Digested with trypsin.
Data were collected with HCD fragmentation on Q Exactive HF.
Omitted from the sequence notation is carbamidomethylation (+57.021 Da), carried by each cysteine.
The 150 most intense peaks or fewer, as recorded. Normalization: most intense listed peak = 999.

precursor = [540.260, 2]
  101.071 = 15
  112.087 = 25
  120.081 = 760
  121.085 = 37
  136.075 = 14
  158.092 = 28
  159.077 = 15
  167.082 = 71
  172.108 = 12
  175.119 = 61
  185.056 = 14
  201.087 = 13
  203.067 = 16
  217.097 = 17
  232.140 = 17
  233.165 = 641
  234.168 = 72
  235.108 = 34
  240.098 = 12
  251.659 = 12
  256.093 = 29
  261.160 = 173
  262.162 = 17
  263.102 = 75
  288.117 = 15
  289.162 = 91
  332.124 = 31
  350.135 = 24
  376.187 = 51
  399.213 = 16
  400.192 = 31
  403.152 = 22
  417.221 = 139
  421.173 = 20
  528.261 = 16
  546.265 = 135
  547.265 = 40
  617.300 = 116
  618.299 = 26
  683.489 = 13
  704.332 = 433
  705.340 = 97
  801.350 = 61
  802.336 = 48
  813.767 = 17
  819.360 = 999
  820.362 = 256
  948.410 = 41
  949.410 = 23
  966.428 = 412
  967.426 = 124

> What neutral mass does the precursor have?
The m/z less the proton mass (1.00728), all multiplied by 2, is 1078.505 Da.

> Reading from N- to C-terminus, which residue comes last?
Arginine (R)

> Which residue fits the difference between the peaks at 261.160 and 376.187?
Difference 115.027, in line with aspartate (D) (residue mass 115.027).

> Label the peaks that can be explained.
175.12 y1 | 232.14 y2 | 289.16 y3 | 417.22 y4 | 546.27 y5 | 617.30 y6 | 704.33 y7 | 819.36 y8 | 966.43 y9 | 261.16 b2 | 376.19 b3 | 158.09 y1-NH3 | 399.21 y4-H2O | 400.19 y4-NH3 | 801.35 y8-H2O | 802.34 y8-NH3 | 948.41 y9-H2O | 233.17 a2 | 159.08 SA internal | 185.06 DS-H2O internal | 201.09 AE internal | 203.07 DS internal | 235.11 FD-CO internal | 263.10 FD internal | 288.12 SAE internal | 332.12 FDS-H2O internal | 350.14 FDS internal | 421.17 FDSA internal | 101.07 imm. Q | 112.09 imm. R-NH3 | 120.08 imm. F | 121.09 imm. F isotope | 234.17 a2 isotope | 262.16 b2 isotope | 547.27 y5 isotope | 618.30 y6 isotope | 705.34 y7 isotope | 820.36 y8 isotope | 949.41 y9-H2O isotope | 967.43 y9 isotope

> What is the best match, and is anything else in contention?
IFDSAEQGGR
Assignment confidence: confident